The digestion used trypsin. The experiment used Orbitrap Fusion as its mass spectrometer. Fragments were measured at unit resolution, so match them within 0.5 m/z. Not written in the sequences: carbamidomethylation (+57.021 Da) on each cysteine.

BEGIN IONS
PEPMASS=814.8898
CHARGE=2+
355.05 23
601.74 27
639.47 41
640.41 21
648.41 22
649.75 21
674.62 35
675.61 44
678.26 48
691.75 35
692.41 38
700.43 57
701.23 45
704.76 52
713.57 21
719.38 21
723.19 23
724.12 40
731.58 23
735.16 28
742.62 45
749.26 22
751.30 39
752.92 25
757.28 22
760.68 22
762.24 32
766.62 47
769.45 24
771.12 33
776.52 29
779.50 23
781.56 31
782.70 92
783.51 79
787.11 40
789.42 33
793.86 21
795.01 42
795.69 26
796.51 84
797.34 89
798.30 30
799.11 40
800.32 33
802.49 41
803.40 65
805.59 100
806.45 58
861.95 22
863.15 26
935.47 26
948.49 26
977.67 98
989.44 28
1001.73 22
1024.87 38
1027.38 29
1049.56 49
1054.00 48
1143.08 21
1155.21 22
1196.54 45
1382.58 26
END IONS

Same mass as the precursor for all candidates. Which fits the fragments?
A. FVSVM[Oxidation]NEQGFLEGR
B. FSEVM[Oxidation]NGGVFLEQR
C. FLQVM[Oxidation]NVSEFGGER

Answer: A, FVSVM[Oxidation]NEQGFLEGR. For the b and y ions, the match counts are 9 for A, 3 for B and 3 for C.

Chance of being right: 99%
Ion assignments:
648.41 y11++
678.26 y6
691.75 y12++
935.47 y8
1049.56 y9
1196.54 y10
1382.58 y12